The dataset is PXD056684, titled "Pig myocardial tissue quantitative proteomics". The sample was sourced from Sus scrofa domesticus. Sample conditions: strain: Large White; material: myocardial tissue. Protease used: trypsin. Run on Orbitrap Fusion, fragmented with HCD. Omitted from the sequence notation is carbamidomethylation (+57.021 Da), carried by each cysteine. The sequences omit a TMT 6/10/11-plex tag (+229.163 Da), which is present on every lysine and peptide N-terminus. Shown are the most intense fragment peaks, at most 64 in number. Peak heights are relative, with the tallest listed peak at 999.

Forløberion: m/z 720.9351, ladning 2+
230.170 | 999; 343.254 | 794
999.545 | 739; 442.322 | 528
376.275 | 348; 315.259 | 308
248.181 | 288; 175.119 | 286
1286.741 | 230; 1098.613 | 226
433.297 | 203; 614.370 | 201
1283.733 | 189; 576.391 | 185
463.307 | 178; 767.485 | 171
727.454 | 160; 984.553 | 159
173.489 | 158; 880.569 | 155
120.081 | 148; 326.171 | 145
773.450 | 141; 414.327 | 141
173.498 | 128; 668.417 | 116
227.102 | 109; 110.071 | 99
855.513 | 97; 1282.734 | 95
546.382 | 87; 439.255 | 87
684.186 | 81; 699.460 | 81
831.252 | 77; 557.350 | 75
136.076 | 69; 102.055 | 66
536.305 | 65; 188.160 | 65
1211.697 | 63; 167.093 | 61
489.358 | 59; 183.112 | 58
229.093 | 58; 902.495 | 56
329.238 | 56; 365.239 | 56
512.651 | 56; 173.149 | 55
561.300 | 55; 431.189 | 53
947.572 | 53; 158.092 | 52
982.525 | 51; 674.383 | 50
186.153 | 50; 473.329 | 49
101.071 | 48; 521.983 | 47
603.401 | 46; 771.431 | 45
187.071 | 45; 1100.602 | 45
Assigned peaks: 102.055 = immonium E, 158.092 = y1-NH3, 175.119 = y1, 187.071 = internal GE, 227.102 = internal PE, 230.170 = whole tag, 315.259 = a1, 326.171 = internal VPE, 343.254 = b1, 414.327 = a2, 431.189 = y4-NH3, 439.255 = internal PEVL, 442.322 = b2, 561.300 = y5, 668.417 = b4, 674.383 = y6, 767.485 = b5, 773.450 = y7, 880.569 = b6, 902.495 = y8, 982.525 = y9-NH3, 999.545 = y9, 1098.613 = y10
Putative IDs:
- LVPEVLLSGER (prob. 0.99)
PTMs: only the fixed ones
Theoretical neutral mass: 1439.8551 Da
Precursor error: +0.4 ppm
Matched intensity: 55%
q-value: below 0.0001
Measured neutral mass: 1439.856 Da
Stretches of unproven order: L7-E10